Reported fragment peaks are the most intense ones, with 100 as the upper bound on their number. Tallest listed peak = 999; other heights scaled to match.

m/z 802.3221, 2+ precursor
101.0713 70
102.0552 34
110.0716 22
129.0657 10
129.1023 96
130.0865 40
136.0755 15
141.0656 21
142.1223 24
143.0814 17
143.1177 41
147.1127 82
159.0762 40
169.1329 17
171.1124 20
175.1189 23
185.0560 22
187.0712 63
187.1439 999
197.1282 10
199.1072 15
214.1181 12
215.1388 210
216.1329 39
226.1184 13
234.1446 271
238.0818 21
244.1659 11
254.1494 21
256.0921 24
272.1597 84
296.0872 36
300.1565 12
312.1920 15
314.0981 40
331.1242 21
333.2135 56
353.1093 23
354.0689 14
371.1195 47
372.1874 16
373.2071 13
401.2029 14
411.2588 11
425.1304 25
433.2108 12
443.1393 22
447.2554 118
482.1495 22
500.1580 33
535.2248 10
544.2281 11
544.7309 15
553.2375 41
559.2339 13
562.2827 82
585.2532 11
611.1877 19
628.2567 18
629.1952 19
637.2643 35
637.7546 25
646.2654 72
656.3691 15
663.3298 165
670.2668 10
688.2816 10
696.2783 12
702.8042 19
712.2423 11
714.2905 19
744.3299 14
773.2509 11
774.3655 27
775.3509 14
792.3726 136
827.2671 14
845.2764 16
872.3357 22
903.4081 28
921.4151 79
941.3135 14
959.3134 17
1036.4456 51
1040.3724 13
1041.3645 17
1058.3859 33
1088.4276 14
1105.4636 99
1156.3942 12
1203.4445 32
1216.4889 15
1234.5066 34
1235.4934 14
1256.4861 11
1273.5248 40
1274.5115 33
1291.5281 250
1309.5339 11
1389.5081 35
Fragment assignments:
147.1127  y1+ +K
234.1446  y2+ +S
333.2135  y3+ +V
447.2554  y4+ +N
562.2827  y5+ +D
663.3298  y6+ +T
792.3726  y7+ +E
921.4151  y8+ +E
1036.4456  y9+ +D
1203.4445  y10+ +S[Phospho]
1389.5081  y12+ +GE
215.1388  b2+ +TL
272.1597  b3+ +G
401.2029  b4+ +E
941.3135  b8+
129.1023  y1-H2O+
130.0865  y1-NH3+
216.1329  y2-H2O+
774.3655  y7-H2O+
775.3509  y7-NH3+
903.4081  y8-H2O+
1105.4636  y10-H3PO4+
553.2375  y10-H3PO4++
1234.5066  y11-H3PO4+
1291.5281  y12-H3PO4+
646.2654  y12-H3PO4++
702.8042  y13-H3PO4++
197.1282  b2-H2O+
254.1494  b3-H2O+
585.2532  b6-H3PO4+
714.2905  b7-H3PO4+
187.1439  a2+
244.1659  a3+
373.2071  a4+
143.1177  int. LG-CO
159.0762  int. GE-CO
171.1124  int. LG
187.0712  int. GE
214.1181  int. NV
300.1565  int. LGE
331.1242  int. TDN
354.0689  int. GES[Phospho]
102.0552  imm E
Peptide matches:
- TLGES[Phospho]DEETDNVSK	high, 99%
PTMs: phosphorylation on S5
Calculated mass: 1602.6298 Da
Mass error: -0.1 ppm
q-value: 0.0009
Protein: LD23187p (Dmel\CG6686, Q95TU2)
Protein positions: 375-388

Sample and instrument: Origin (species): Drosophila melanogaster. Enzymatic digestion was performed using trypsin. Tandem mass spectra were obtained on Q Exactive by means of HCD fragmentation.